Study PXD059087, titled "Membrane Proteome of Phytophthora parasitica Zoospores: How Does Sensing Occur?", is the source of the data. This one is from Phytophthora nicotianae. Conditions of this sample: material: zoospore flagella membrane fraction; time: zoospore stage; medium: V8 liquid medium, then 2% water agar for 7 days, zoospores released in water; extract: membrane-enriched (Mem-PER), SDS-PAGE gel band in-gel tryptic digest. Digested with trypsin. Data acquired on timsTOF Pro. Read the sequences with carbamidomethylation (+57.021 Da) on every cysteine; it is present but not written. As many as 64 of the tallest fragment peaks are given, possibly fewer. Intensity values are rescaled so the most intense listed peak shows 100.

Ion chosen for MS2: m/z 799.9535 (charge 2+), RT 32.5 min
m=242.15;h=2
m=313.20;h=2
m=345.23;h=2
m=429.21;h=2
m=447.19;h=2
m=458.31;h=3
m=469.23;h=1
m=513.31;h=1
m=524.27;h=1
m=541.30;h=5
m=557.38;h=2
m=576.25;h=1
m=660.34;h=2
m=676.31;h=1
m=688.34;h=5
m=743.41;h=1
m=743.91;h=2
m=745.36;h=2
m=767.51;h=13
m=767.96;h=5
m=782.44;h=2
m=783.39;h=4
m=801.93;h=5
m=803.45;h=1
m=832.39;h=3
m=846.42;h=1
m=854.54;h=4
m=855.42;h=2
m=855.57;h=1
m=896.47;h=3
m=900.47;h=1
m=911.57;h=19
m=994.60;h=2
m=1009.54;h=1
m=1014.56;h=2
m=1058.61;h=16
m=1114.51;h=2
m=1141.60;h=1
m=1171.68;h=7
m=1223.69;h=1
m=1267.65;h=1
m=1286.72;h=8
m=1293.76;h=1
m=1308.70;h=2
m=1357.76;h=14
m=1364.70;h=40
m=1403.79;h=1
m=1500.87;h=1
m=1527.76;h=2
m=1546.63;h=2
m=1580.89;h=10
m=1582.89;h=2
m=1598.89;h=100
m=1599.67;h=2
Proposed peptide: LQADIM(ox)GSPLVIVAR, probability 0.99
Modified residues: oxidation on M6
Theoretical neutral mass: 1597.8862 Da
Explained intensity: 69%
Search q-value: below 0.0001
Precursor neutral mass: 1597.892 Da
Stretches of unproven order: P9-L10, V13-R15
Peak assignments:
* 345.23 = y3
* 458.31 = y4
* 557.38 = y5
* 767.51 = y7
* 854.54 = y8
* 911.57 = y9
* 1058.61 = y10
* 1171.68 = y11
* 1286.72 = y12
* 1357.76 = y13
* 743.41 = y14(2+)
* 242.15 = b2
* 541.30 = b5
* 688.34 = b6
* 745.36 = b7
* 832.39 = b8
* 1141.60 = b11
* 994.60 = y10-64
* 1293.76 = y13-64
* 524.27 = b5-17
* 513.31 = a5
* 660.34 = a6
* 767.96 = parent-64(2+)
* 1598.89 = parent
* 447.19 = internal-ADIM(ox)